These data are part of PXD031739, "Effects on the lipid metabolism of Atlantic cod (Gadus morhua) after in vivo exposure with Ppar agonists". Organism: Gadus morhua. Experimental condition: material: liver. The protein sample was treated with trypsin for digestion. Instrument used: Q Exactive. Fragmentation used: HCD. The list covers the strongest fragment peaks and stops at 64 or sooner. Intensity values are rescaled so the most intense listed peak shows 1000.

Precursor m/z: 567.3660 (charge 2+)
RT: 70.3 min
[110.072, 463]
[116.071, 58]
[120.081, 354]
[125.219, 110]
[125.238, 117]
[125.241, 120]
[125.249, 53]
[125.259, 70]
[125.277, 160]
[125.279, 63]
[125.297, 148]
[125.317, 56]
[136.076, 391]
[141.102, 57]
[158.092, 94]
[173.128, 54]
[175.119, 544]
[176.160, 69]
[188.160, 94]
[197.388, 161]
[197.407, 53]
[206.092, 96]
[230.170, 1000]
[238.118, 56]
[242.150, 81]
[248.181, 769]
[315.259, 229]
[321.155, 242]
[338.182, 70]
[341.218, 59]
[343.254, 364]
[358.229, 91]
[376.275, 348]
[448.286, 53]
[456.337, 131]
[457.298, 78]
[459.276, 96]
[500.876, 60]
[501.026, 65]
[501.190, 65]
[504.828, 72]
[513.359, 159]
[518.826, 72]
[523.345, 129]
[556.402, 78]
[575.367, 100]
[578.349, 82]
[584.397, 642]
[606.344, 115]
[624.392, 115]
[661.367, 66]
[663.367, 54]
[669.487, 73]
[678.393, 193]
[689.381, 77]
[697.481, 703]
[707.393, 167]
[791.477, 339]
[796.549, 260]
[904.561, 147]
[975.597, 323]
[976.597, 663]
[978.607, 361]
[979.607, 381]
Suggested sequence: (tmt)-LLGALVYR
Match confidence: 0.99
Modified residues: a TMT 6/10/11-plex tag on the N-terminus; Precursor mass error: +0.3 ppm; Matched intensity: 45%; Bond coverage: 7 of 7; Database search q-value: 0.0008; Protein's organism: Gadus morhua; Order taken from the database: none
Fragment annotation: {"175.119": "y1", "338.182": "y2", "678.393": "y6", "791.477": "y7", "343.254": "b1", "456.337": "b2", "513.359": "b3", "584.397": "b4", "697.481": "b5", "796.549": "b6", "158.092": "y1-NH3", "321.155": "y2-NH3", "661.367": "y6-NH3", "315.259": "a1", "556.402": "a4", "669.487": "a5", "242.150": "internal LGA", "341.218": "internal GALV", "136.076": "immonium Y", "230.170": "intact tag"}